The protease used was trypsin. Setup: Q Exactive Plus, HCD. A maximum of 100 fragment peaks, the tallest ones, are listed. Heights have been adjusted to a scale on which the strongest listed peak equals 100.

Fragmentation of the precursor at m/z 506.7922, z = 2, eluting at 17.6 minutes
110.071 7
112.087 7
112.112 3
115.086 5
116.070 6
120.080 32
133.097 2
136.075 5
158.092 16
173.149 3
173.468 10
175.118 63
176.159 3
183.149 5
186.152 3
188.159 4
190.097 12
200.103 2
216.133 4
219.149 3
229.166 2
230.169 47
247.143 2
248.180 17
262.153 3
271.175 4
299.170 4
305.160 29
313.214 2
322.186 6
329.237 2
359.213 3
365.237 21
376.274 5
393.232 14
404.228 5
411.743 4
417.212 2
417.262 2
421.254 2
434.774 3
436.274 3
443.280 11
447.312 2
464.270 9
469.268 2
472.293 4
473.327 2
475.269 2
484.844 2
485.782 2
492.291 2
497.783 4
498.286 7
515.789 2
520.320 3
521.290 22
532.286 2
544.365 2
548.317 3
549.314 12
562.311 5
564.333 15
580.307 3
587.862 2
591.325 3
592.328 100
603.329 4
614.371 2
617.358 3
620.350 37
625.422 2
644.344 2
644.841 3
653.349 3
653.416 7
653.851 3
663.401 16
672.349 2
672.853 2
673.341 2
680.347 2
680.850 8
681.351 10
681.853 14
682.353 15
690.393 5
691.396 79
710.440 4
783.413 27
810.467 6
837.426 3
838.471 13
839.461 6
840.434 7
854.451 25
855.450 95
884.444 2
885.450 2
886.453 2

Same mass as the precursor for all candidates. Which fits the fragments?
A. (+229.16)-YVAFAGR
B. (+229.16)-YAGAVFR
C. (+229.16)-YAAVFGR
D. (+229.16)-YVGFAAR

Answer: B
Matched fragment ions of the b and y series: 5 for A, 12 for B, 6 for C and 7 for D.

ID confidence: 0.99
Annotation: immonium R-NH3 112.087, immonium F 120.080, immonium Y 136.075, y1-NH3 158.092, y1 175.118, internal AGA 200.103, internal VF-CO 219.149, intact tag 230.169, internal VF 247.143, internal AGAV 299.170, y2-NH3 305.160, y2 322.186, a1 365.237, b1 393.232, y3-NH3 404.228, y3 421.254, a2 436.274, b2 464.270, y4-NH3 475.269, y4 492.291, prec-H2O 2+ 497.783, b3 521.290, y5-NH3 532.286, y5 549.314, a4 564.333, b4 592.328, y6-NH3 603.329, y6 620.350, a5 663.401, b5 691.396, a6 810.467, b6 838.471